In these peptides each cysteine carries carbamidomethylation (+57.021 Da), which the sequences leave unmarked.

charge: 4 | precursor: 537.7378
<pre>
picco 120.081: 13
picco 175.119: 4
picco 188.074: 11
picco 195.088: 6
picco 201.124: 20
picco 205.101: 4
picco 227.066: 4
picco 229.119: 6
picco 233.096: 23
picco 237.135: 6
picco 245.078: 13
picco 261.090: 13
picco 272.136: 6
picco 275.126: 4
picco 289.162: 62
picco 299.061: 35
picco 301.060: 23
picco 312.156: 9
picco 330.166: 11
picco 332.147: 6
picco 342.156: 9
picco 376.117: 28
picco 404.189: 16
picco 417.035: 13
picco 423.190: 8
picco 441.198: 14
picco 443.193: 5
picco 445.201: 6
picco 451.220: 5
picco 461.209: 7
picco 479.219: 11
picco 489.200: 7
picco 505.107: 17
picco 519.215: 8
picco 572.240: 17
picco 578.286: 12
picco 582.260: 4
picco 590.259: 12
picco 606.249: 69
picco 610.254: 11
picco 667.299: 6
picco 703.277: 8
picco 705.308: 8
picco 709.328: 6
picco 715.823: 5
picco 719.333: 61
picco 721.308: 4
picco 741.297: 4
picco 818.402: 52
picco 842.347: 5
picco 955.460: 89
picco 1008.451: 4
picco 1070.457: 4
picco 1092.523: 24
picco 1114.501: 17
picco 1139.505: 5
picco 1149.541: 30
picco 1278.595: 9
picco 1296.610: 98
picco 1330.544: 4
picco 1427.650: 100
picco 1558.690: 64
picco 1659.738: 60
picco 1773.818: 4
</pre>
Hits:
#1 MEDLTMMFGHHVISDDNR - 99%
Calculated monoisotopic mass: 2146.9234 Da
Precursor mass error: -0.6 ppm
Intensity explained: 80%
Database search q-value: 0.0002
Protein's organism: Trichoplusia ni
Order not shown by the fragments: M1-E2
Marked peaks: 175.119 = y1 +R | 289.162 = y2 +N | 404.189 = y3 +D | 519.215 = y4 +D | 606.249 = y5 +S | 719.333 = y6 +I | 818.402 = y7 +V | 955.460 = y8 +H | 1092.523 = y9 +H | 1149.541 = y10 +G | 1296.610 = y11 +F | 1427.650 = y12 +M | 1558.690 = y13 +M | 1659.738 = y14 +T | 261.090 = b2 +ME | 376.117 = b3 +D | 489.200 = b4 +L | 1330.544 = b11 | 582.260 = b15(3+) | 272.136 = y2-17 | 1278.595 = y11-18 | 572.240 = b5-18 | 703.277 = b6-18 | 233.096 = a2 | 461.209 = a4 | 195.088 = internal GH | 201.124 = internal IS | 227.066 = internal ED-18 | 229.119 = internal DL | 237.135 = internal HV | 245.078 = internal ED | 275.126 = internal HH | 312.156 = internal DLT-18 | 330.166 = internal DLT | 332.147 = internal GHH | 342.156 = internal FGH | 479.219 = internal FGHH | 120.081 = immonium F

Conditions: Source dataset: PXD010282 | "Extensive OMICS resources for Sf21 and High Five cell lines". Organisms in this study: Spodoptera frugiperda and Trichoplusia ni. Recorded for this sample: strain: High Five; material: cells; extract: tryptic peptides, high pH reversed-phase prefractionated; method: MaxQuant Andromeda peak list, HCD FTMS. For digestion, trypsin was used. Charge deconvolution was applied to those fragments whose charge was readable.